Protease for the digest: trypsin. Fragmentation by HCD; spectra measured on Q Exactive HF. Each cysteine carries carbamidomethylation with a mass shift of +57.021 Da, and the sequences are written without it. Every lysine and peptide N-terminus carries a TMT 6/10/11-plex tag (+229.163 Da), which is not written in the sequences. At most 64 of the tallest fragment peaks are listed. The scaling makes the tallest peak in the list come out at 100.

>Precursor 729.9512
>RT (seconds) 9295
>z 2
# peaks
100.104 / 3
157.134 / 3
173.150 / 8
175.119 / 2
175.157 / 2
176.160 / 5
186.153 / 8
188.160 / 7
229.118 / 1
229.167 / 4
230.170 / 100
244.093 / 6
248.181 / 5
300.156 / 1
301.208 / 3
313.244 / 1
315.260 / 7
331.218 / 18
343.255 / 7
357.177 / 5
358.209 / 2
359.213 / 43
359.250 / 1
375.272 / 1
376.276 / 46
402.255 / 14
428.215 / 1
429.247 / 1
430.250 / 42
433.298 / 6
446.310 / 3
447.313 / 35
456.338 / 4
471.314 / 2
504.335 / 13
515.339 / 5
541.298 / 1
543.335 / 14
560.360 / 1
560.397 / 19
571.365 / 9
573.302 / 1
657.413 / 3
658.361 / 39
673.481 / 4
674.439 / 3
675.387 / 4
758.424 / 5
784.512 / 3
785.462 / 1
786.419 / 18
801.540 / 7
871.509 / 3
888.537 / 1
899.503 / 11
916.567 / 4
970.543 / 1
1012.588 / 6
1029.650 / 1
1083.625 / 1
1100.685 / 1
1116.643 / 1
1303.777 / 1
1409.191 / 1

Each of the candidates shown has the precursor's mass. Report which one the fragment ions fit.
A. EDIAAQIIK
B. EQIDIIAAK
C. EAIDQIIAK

Candidate C.

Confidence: 0.99
Assigned peaks:
internal-ID: 229.118
tag ion: 230.170
internal-DQ: 244.093
internal-AID: 300.156
a1: 331.218
internal-IDQ: 357.177
b1: 359.213
y1-NH3: 359.250
y1: 376.276
a2: 402.255
internal-AIDQ: 428.215
b2: 430.250
y2: 447.313
a3: 515.339
b3: 543.335
y3: 560.397
b4: 658.361
y4: 673.481
a5: 758.424
y5-NH3: 784.512
b5: 786.419
y5: 801.540
a6: 871.509
b6: 899.503
y6: 916.567
b7: 1012.588
y7: 1029.650
b8: 1083.625
y8: 1100.685